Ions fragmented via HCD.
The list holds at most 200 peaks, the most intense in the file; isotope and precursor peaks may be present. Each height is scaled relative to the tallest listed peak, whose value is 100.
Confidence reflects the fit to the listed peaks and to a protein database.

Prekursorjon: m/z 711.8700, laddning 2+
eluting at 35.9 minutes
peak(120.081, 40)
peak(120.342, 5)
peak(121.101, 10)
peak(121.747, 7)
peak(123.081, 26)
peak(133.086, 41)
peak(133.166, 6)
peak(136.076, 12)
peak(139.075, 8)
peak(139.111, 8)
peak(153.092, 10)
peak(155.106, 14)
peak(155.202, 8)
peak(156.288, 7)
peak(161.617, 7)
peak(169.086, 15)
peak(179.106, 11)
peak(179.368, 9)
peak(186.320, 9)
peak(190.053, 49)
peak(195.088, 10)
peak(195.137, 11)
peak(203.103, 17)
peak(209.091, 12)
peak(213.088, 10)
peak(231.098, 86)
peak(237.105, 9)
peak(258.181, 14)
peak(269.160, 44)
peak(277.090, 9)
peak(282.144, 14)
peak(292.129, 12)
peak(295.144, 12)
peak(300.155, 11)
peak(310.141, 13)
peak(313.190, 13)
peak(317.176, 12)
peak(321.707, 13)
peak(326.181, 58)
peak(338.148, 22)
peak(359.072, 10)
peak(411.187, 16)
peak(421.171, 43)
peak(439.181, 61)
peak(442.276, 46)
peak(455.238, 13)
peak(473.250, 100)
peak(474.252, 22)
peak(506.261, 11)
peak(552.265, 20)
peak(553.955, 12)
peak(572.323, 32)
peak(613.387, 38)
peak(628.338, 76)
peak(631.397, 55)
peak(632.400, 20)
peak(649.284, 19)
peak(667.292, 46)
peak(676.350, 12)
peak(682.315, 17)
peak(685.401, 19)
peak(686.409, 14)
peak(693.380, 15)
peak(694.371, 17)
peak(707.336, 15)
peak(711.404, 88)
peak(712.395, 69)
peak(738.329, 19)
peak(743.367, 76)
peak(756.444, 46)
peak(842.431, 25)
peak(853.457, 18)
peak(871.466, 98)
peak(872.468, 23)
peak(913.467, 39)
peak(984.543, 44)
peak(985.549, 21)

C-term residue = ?
Leucine or isoleucine, i.e. L/I.

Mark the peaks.
269.160  y2 +HL
326.181  y3 +G
473.250  y4 +F
572.323  y5 +V
685.401  y6 +L
756.444  y7 +A
871.466  y8 +D
984.543  y9 +L
209.091  b2 +[Gln->pyro-Glu]-QP
310.141  b3 +T
439.181  b4 +E
552.265  b5 +L
667.292  b6 +D
738.329  b7 +A
455.238  y4-H2O
853.457  y8-H2O
292.129  b3-H2O
421.171  b4-H2O
649.284  b6-H2O
282.144  a3
411.187  a4
195.088  GH internal
203.103  TE-CO internal
213.088  TE-H2O internal
231.098  TE internal
300.155  LDA internal
120.081  F immonium
474.252  y4 13C
686.409  y6 13C
872.468  y8 13C
985.549  y9 13C

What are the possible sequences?
[Gln->pyro-Glu]-QPTELDALVFGHL
Match probability: 0.99
Competing matches: none close

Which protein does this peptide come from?
Metaxin-2 (MTX2, O75431), residues 207 to 219.

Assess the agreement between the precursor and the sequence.
Referenced to the computed m/z of 711.8668, the error is +4.5 ppm.

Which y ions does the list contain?
y2, y3, y4, y5, y6, y7, y8 and y9.